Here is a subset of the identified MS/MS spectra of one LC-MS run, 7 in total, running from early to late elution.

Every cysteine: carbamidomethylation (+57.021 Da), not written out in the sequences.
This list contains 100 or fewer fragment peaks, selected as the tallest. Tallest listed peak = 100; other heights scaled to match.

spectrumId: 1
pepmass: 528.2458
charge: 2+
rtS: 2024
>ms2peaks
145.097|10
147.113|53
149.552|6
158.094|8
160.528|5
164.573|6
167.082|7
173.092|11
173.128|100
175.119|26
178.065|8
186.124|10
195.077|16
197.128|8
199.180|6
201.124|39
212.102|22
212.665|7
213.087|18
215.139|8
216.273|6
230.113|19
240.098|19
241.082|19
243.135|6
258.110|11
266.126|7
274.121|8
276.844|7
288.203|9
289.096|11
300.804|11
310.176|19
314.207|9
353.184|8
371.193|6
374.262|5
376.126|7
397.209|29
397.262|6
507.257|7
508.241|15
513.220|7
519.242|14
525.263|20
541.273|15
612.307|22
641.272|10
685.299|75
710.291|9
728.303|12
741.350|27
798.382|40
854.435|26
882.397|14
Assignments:
- 147.11: y1
- 310.18: y2
- 397.21: y3
- 525.26: y4
- 685.30: y5
- 798.38: y6
- 258.11: b2
- 371.19: b3
- 507.26: y4-18
- 508.24: y4-17
- 240.10: b2-18
- 241.08: b2-17
- 353.18: b3-18
- 641.27: b5-18
- 728.30: b6-18
- 230.11: a2
- 519.24: parent-18^2
- 215.14: internal-EI-28
- 243.14: internal-EI
- 274.12: internal-IC
- 289.10: internal-CQ
Proposed peptide: QEICQSYK
Assignment confidence: 99%
Could also be: nothing close
Order taken from the database: Q1-E2
Probably co-isolated: SLLEAHQEK/2 at m/z 527.78, with b2 201.12, b3 314.21, y4 541.27, y5 612.31, y6 741.35, y7 854.44

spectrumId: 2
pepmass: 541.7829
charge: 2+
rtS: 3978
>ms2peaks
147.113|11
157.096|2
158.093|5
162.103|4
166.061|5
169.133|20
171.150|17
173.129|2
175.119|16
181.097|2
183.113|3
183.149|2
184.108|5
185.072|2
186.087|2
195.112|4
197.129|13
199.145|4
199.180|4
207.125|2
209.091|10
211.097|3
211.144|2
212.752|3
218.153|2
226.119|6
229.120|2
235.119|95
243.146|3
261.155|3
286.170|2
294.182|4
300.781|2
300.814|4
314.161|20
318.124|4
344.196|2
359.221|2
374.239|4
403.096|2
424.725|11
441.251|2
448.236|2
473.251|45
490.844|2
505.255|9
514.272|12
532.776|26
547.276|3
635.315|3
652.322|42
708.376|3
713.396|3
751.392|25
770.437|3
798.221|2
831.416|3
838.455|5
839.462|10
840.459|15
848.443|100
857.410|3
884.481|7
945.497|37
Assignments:
- 175.12: y1
- 448.24: y3
- 505.26: y4
- 652.32: y5
- 751.39: y6
- 848.44: y7
- 424.73: y7^2
- 945.50: y8
- 473.25: y8^2
- 235.12: b2
- 158.09: y1-17
- 318.12: y2-17
- 831.42: y7-17
- 314.16: b3-18
- 207.13: a2
- 532.78: parent-18^2
- 169.13: internal-PV-28
- 195.11: internal-PP
- 197.13: internal-PV
- 294.18: internal-PPV
- 344.20: internal-PVF
- 441.25: internal-PPVF
Proposed peptide: HPPVFGLCR
Assignment confidence: 99%
Could also be: nothing close
Order taken from the database: L7-C8

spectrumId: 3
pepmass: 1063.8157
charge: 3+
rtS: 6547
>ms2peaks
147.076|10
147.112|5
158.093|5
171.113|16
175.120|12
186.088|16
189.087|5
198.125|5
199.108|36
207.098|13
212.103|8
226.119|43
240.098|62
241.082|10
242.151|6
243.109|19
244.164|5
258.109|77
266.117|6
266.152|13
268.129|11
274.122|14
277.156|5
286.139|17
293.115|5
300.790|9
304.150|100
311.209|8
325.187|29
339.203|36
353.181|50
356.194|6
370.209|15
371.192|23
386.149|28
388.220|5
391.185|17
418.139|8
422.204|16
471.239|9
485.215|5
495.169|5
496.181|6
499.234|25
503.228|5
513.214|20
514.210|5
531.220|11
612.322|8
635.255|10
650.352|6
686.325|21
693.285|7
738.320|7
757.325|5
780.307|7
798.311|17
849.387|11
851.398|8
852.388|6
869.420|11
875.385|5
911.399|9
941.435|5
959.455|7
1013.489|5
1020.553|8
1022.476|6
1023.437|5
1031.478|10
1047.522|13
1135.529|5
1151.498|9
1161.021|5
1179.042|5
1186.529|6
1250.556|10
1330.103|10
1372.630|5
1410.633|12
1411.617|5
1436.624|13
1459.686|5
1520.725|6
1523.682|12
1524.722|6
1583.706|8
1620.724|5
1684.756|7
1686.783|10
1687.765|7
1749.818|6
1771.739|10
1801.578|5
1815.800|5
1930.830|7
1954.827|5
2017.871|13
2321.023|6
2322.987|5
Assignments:
- 207.10: y2
- 304.15: y3
- 391.19: y4
- 635.26: y6
- 798.31: y7
- 911.40: y8
- 2321.02: y20
- 1161.02: y20^2
- 1330.10: y23^2
- 258.11: b2
- 371.19: b3
- 531.22: b4
- 869.42: b7
- 189.09: y2-18
- 286.14: y3-18
- 780.31: y7-18
- 240.10: b2-18
- 241.08: b2-17
- 353.18: b3-18
- 513.21: b4-18
- 738.32: b6-18
- 851.40: b7-18
- 852.39: b7-17
- 1047.52: b9-18
- 959.46: b16-18^2
- 503.23: a4
- 171.11: internal-PT-28
- 198.13: internal-PQ-28
- 199.11: internal-PT
- 226.12: internal-PQ
- 242.15: internal-QI
- 274.12: internal-IC
- 277.16: internal-LY
- 293.12: internal-YE
- 339.20: internal-PQI
- 386.15: internal-CPQ
- 495.17: internal-YEDS
- 499.23: internal-QICP
- 650.35: internal-PQIPVD
- 693.29: internal-PVDEHD
Proposed peptide: EQICPQIPVDEHDM[Oxidation]KVDEVLYEDSPTS
Assignment confidence: 90%
Could also be: nothing close
Order taken from the database: E1-Q2, P5-I7, P8-V19, E22-D23, T26-S27

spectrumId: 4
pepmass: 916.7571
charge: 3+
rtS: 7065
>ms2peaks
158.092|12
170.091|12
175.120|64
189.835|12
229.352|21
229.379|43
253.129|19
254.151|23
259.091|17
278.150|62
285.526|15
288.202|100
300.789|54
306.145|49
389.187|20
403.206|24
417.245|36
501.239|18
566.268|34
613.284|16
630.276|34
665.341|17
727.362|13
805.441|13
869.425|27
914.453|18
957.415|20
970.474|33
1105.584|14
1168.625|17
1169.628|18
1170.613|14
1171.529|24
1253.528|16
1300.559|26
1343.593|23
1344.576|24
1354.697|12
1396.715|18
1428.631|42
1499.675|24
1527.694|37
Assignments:
- 175.12: y1
- 403.21: y4
- 566.27: y5
- 665.34: y6
- 869.43: y8
- 970.47: y9
- 1343.59: y12
- 1499.68: y14
- 158.09: y1-17
- 306.15: internal-TGF
Proposed peptide: NMKDEGFNITVGVDEETGFVYGGNR
Assignment confidence: 90%
Could also be: nothing close
Order taken from the database: N1-V11, G12-V13, D14-E16, G18-F19, G22-N24

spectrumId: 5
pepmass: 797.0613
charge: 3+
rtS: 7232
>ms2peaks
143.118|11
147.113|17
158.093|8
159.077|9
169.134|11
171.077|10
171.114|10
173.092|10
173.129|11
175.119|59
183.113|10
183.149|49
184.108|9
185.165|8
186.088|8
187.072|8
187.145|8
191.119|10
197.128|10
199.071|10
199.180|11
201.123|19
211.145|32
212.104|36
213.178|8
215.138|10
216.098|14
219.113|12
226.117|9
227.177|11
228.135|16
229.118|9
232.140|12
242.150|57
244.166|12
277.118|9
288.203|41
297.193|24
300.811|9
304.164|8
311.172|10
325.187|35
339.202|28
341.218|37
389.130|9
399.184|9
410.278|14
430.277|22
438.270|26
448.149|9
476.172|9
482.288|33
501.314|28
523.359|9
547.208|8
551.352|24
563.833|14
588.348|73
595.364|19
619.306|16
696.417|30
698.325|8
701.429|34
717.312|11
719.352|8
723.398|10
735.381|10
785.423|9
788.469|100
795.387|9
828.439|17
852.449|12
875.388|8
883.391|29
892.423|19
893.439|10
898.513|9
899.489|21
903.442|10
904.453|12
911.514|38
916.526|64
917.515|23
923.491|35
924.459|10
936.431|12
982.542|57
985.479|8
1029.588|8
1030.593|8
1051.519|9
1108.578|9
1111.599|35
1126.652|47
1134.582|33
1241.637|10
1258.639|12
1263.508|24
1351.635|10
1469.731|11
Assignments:
- 175.12: y1
- 430.28: y4
- 501.31: y5
- 588.35: y6
- 701.43: y7
- 788.47: y8
- 916.53: y9
- 1029.59: y10
- 1126.65: y11
- 563.83: y11^2
- 242.15: b2
- 341.22: b3
- 717.31: b6
- 875.39: b8
- 1263.51: b12
- 158.09: y1-17
- 898.51: y9-18
- 899.49: y9-17
- 216.10: internal-SAG
- 228.14: internal-AGV
- 339.20: internal-PLQ
- 389.13: internal-SDAD
- 448.15: internal-SCEA
- 1030.59: y10 13C
Proposed peptide: LQVSCEASSDADPLQSLSAGVVR
Assignment confidence: 99%
Could also be: nothing close
Order taken from the database: L1-Q2, S4-E6, A7-S8, S9-D12, G20-V22

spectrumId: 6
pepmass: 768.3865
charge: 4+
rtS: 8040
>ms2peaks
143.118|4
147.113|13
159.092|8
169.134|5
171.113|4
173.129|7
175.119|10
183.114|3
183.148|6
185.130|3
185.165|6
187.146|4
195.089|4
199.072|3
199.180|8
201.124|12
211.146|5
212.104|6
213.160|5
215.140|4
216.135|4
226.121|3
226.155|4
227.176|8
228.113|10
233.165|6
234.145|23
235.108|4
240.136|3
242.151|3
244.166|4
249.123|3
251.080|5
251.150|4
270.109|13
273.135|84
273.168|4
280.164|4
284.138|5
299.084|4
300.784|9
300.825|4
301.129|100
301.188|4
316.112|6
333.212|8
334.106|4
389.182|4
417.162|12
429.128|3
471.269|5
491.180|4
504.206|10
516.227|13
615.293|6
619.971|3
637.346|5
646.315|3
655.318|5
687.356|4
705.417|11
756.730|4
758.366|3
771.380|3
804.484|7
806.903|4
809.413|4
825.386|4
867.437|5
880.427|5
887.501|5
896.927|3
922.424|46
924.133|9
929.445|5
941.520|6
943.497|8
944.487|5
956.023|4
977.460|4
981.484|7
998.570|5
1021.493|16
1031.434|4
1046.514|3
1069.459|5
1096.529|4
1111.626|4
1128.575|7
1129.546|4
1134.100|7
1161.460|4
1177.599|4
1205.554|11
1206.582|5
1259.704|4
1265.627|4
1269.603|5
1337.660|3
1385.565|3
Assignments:
- 147.11: y1
- 234.15: y2
- 333.21: y3
- 705.42: y7
- 804.48: y8
- 471.27: y9^2
- 998.57: y10
- 1111.63: y11
- 637.35: y18^3
- 1134.10: y21^2
- 1177.60: y22^2
- 924.13: y26^3
- 301.13: b2
- 1161.46: b10
- 216.14: y2-18
- 215.14: y4-17^2
- 273.14: a2
- 270.11: internal-PGD
- 504.21: internal-PGDFS
Proposed peptide: HYPGDFSPEMHASLDKFLGHVTSALVSK
Assignment confidence: 90%
Could also be: nothing close
Order taken from the database: H1-Y2, P3-F6, P8-M10, H11-F17, T22-L25

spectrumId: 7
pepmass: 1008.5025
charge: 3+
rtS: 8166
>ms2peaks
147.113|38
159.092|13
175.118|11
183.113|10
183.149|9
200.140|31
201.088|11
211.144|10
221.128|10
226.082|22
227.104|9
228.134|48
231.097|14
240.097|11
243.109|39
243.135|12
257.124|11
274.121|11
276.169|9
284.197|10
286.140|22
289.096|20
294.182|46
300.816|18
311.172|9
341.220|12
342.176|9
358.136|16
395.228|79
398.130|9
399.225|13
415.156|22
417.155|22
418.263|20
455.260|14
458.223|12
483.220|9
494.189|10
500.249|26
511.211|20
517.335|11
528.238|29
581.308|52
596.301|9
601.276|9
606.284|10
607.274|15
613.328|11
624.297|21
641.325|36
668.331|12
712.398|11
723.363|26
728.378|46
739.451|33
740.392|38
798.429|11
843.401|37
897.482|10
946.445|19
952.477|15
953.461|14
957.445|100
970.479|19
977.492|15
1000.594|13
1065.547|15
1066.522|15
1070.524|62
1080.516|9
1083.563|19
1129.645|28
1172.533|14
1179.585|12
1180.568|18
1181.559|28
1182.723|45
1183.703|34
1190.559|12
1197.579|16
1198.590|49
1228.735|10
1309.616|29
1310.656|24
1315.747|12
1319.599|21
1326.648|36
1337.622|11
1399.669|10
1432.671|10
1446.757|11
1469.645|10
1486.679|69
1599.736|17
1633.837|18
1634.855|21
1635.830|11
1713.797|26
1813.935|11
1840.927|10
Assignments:
- 147.11: y1
- 294.18: y2
- 395.23: y3
- 581.31: y4
- 728.38: y5
- 843.40: y6
- 957.45: y7
- 1070.52: y8
- 1198.59: y9
- 1326.65: y10
- 1486.68: y11
- 1713.80: y13
- 243.11: b2
- 358.14: b3
- 415.16: b4
- 528.24: b5
- 641.33: b6
- 740.39: b7
- 970.48: b9
- 1083.56: b10
- 276.17: y2-18
- 1181.56: y9-17
- 1309.62: y10-17
- 1469.65: y11-17
- 226.08: b2-17
- 398.13: b4-17
- 511.21: b5-17
- 624.30: b6-17
- 723.36: b7-17
- 952.48: b9-18
- 953.46: b9-17
- 1065.55: b10-18
- 1179.59: b11-18
- 500.25: a5
- 613.33: a6
- 712.40: a7
- 200.14: internal-LN-28
- 228.13: internal-LN
- 231.10: internal-TE
- 243.14: internal-EL
- 257.12: internal-QQ
- 274.12: internal-LC
- 284.20: internal-GLL
- 286.14: internal-DGL
- 289.10: internal-CQ
- 341.22: internal-LNL
- 342.18: internal-NLN
- 399.23: internal-DGLL
- 417.16: internal-CQQ
- 455.26: internal-LNLN
- 458.22: internal-TELN
- 159.09: imm W
Proposed peptide: NQDGLLVTELNLNLCQQINDFWTFK
Assignment confidence: 99%
Could also be: nothing close
Order taken from the database: N1-Q2, T8-E9, N11-L12, N13-L14

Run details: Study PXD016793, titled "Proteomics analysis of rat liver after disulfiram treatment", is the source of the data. Taxon: Rattus norvegicus. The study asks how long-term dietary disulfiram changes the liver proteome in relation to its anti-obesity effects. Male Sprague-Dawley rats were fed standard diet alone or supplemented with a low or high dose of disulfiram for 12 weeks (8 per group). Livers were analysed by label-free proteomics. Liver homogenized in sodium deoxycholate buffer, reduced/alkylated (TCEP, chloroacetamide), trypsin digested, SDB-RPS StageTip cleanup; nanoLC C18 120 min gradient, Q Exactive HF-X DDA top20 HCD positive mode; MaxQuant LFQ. Conditions of this sample: strain: Sprague-Dawley; material: liver; treatment: disulfiram; dose: 100 mg/kg body weight; medium: standard diet; time: 12 weeks. Digestion of the proteins employed trypsin. Ions fragmented via HCD.